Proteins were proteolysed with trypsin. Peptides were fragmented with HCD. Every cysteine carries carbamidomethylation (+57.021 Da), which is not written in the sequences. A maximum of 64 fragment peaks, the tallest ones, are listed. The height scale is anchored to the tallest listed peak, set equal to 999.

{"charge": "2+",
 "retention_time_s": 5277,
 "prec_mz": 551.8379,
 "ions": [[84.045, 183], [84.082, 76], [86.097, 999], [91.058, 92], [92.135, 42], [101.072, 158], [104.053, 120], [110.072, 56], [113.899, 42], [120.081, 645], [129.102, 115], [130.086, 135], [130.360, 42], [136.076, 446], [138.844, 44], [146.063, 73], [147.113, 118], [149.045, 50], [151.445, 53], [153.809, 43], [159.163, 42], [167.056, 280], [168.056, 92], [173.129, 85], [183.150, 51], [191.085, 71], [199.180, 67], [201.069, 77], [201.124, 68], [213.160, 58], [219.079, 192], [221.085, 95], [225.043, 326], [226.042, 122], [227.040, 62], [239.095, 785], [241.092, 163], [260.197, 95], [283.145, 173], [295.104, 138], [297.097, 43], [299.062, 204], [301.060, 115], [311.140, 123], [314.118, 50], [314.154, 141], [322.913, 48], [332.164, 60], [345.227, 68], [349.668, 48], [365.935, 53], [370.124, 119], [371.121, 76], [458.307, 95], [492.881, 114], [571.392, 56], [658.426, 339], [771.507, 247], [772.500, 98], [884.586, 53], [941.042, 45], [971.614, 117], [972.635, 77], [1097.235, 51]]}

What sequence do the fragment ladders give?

The neutral mass of the precursor (m/z 551.8379, 2+) is 1101.661 Da.

y series, reading in from the C-terminus, initial value water plus a proton (19.018):
y(n) 345.227: +326.209 = an open gap
y(n) 458.307: +113.080 = L/I
y(n) 571.392: +113.085 = L/I
y(n) 658.426: +87.034 = S
y(n) 771.507: +113.081 = L/I
y(n) 884.586: +113.079 = L/I
y(n) 971.614: +87.028 = S
Mass difference, last y ion to MH+: 131.05 = M

The b-ion series, read from the N-terminus, with a start of 1.007 (one proton):
b2 219.079: +218.072 = a gap (could be A + M(+15.99), or M + S, in either order)
b3 332.164: +113.085 = L/I

The steps fix MSLLSLL(326.209 Da), where a mass stands for residues that they leave open. Leu and Ile weigh the same, so both are written L.

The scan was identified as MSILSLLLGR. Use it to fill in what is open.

Gap 326.209 -> LGR (326.207)
The peptide's calculated mass is 1101.658 Da.

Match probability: 99%
What each peak is:
* 86.10 = immonium L/I
* 104.05 = immonium M
* 191.09 = a(2)
* 201.07 = b(2)-H2O
* 219.08 = b(2)
* 314.15 = b(3)-H2O
* 332.16 = b(3)
* 345.23 = y(3)
* 458.31 = y(4)
* 571.39 = y(5)
* 658.43 = y(6)
* 771.51 = y(7)
* 884.59 = y(8)
* 971.61 = y(9)